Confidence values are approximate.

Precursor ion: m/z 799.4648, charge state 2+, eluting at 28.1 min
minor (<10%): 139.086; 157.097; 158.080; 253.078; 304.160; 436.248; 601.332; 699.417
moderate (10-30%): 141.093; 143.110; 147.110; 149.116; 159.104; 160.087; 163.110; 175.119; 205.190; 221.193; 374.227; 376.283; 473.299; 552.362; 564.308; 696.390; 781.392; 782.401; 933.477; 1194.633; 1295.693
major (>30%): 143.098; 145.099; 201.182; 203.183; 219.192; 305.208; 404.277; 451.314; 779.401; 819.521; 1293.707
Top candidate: (+304.21)-VC(+57.02)TNPGLTK(+304.21), 99%
Cleavages seen: 6 of 8
Source protein: Kazal-type proteinase inhibitor (Q673H2)
Protein positions: 154-162
Organism: Penaeus vannamei
Cleavage: one end was not made by the enzyme
Order not shown by the fragments: T3-N4, P5-G6
Ion assignments:
- 305.21: tag ion
- 376.28: a1
- 404.28: b1
- 451.31: y1
- 552.36: y2
- 564.31: b2
- 779.40: b4
- 819.52: y5
- 933.48: b6
- 1194.63: y8

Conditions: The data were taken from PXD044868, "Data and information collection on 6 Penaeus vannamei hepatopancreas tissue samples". Source organism: Penaeus vannamei. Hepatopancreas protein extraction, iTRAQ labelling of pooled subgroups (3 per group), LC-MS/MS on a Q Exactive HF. Experimental condition: material: hepatopancreas; treatment: white spot syndrome virus infection; time: 12 h post infection. Digestion protease: trypsin. Spectra were acquired on Q Exactive HF.